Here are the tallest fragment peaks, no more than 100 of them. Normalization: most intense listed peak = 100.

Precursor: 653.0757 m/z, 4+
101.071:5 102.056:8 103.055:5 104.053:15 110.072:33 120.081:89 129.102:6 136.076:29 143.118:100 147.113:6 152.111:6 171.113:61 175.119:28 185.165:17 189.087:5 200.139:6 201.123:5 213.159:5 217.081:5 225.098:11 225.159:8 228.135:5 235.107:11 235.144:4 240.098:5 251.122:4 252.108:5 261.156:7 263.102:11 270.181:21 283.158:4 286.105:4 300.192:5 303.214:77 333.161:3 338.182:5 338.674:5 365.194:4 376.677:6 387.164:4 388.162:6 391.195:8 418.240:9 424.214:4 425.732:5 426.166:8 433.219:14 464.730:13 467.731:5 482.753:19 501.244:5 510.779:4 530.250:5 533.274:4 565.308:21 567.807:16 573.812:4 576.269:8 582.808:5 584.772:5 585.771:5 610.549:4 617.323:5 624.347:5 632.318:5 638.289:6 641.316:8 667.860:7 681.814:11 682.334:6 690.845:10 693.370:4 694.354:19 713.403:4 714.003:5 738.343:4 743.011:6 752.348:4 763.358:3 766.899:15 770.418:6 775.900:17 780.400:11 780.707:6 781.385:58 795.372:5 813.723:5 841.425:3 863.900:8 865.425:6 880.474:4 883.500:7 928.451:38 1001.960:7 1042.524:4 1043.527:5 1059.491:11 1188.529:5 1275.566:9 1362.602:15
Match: AVVLSHYIHNLSSEMFSEFDKR, 99%
Calculated mass: 2608.2744 Da
Mass error: -0.3 ppm
Matched intensity: 81%
Bond coverage: 20 of 21
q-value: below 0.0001
Protein's organism: Homo sapiens
Observed mass: 2608.274 Da
Fragment assignments: {"143.118": "a2", "120.081": "F immonium", "303.214": "y2", "171.113": "b2", "781.385": "y6", "928.451": "y7", "110.072": "H immonium", "136.076": "Y immonium", "175.119": "y1", "270.181": "b3", "565.308": "y4", "694.354": "y5", "775.900": "b14++", "185.165": "internal VL-CO", "567.807": "b10++", "766.899": "b14-H2O++", "1362.602": "y11", "104.053": "M immonium", "464.730": "y7++", "225.098": "internal SH", "235.107": "internal FS", "263.102": "internal FD", "1059.491": "y8", "1275.566": "y10", "418.240": "y3", "391.195": "y6++", "102.056": "E immonium", "576.269": "y14+++", "863.900": "y14++", "1001.960": "y16++", "883.500": "b8", "667.860": "b12++", "780.707": "y19+++", "682.334": "b18+++", "743.011": "y18+++", "388.162": "internal SHY", "152.111": "y2++", "200.139": "internal NL-CO", "638.289": "y10++", "770.418": "b7", "338.674": "y5-H2O++", "714.003": "y17+++", "585.771": "y9-H2O++", "252.108": "internal HN", "213.159": "internal VL", "1188.529": "y9", "201.123": "internal LS", "624.347": "b11++", "530.250": "y8++", "300.192": "internal VLS", "217.081": "internal SE", "189.087": "internal SE-CO", "228.135": "internal NL", "338.182": "internal LSH", "501.244": "internal LSHY", "813.723": "y20+++", "795.372": "y13++", "283.158": "y4++", "738.343": "y12++", "365.194": "internal IHN", "610.549": "y20++++", "510.779": "b9++", "841.425": "b15++"}

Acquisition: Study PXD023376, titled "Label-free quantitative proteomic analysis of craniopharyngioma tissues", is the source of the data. The sample derives from Homo sapiens. Label-free proteomic comparison of the two craniopharyngioma subtypes, adamantinomatous (ACP) and papillary (PCP), using frozen tumor tissue. Six ACP and six PCP tumors were each analysed by single-run LC-MS/MS to find subtype-associated protein changes. The proteins were cleaved with trypsin. The measurements used Q Exactive Plus as the mass spectrometer and HCD for fragmentation.